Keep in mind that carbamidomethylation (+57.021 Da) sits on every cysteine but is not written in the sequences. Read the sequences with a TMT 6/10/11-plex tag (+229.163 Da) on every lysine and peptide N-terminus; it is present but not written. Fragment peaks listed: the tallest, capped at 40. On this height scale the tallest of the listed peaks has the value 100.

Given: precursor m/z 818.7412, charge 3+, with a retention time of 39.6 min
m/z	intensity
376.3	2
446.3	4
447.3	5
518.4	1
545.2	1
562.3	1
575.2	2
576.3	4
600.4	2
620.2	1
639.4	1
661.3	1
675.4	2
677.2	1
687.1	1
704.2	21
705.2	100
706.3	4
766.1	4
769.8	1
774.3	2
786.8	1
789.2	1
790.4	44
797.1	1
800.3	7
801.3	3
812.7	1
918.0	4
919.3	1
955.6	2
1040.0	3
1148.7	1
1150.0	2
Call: AEDEGSTEEGGKADEDK 0.90
Theoretical neutral mass: 2453.2014 Da
Precursor mass error: +0.1 ppm
Bonds covered: 3 of 16
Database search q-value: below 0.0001
Source protein: Transcription elongation factor A protein-like 5 (Tceal5, Q8CCT4)
Location: 18-34
Organism: Mus musculus
Residues the ladder does not order: A1-E8, E9-D14, E15-D16
Interpreted peaks: {"790.4": "a(6)", "704.2": "y(9) 2+", "800.3": "b(6)-H2O", "918.0": "b(14) 2+", "801.3": "b(6)-H2O M+1", "1040.0": "b(16) 2+", "376.3": "y(1)"}

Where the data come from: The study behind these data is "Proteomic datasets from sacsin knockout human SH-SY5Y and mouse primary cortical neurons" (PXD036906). The material is from Mus musculus. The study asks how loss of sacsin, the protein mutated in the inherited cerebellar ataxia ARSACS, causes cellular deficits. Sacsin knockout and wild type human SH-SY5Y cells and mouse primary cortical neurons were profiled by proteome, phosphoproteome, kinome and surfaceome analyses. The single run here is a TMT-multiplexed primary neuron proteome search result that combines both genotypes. Digestion enzyme: trypsin. Method used for fragmentation: CID. MS2 resolution: low (0.5 m/z tolerance).